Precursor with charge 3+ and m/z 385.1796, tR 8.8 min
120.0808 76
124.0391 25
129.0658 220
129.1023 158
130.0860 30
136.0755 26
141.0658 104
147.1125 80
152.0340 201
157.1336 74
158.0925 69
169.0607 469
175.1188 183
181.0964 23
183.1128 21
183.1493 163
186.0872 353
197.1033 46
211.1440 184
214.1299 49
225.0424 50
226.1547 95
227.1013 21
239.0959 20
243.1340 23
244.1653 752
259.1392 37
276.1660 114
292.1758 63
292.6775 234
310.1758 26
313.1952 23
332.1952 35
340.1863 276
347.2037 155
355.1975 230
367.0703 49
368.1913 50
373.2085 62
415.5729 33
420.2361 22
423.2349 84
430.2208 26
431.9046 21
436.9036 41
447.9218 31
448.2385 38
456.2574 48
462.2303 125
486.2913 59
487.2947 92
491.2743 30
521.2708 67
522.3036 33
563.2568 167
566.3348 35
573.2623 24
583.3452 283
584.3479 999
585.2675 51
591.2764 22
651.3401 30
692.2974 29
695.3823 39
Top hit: GRFSDEDATR (0.99)
Calculated mass: 1152.5160 Da; Error: +0.9 ppm; Backbone bonds with an ion: 6 of 9; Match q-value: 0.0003
Fragment matches: 120.0808 (immonium F), 158.0925 (y1-NH3), 175.1188 (y1), 197.1033 (b2-NH3), 214.1299 (b2), 259.1392 (y2-NH3), 276.1660 (y2), 347.2037 (y3), 430.2208 (b4-H2O), 462.2303 (y4), 563.2568 (b5), 573.2623 (y5-H2O), 591.2764 (y5), 692.2974 (b6)

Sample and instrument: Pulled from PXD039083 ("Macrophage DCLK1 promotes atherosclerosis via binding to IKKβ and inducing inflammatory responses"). Material from Homo sapiens was analysed. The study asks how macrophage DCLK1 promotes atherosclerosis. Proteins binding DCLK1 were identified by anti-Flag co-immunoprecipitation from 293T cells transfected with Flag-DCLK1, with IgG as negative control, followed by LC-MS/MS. Lysates of 293T cells transfected with Flag-DCLK1 were immunoprecipitated with anti-Flag antibody or control IgG on Protein A+G agarose; LC-MS/MS on Q Exactive Plus. Proteolytic enzyme: trypsin. Acquisition: HCD on Q Exactive Plus.